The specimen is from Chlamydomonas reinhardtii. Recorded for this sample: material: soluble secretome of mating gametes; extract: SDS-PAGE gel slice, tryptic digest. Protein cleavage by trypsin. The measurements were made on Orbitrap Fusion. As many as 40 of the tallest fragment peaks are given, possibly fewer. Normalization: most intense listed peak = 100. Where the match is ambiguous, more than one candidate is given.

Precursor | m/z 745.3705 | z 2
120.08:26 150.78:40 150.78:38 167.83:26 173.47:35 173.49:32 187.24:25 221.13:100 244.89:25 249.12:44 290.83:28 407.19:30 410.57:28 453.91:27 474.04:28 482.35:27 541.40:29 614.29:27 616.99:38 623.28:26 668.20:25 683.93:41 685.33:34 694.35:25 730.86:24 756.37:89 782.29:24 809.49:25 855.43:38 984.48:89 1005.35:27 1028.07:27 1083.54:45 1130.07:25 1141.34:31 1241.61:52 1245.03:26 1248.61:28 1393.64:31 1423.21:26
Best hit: TFSAVEVAAEYFR
Confidence: 99%
Formula: C69H100N16O21
Precursor error: +1.0 ppm
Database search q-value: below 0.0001
Residues the ladder does not order: T1-F2, S3-A4, E10-R13
Interpreted peaks: 120.08 -> imm. F, 221.13 -> a2, 249.12 -> b2, 407.19 -> b4, 614.29 -> y4, 685.33 -> y5, 756.37 -> y6, 855.43 -> y7, 984.48 -> y8, 1083.54 -> y9, 1241.61 -> y11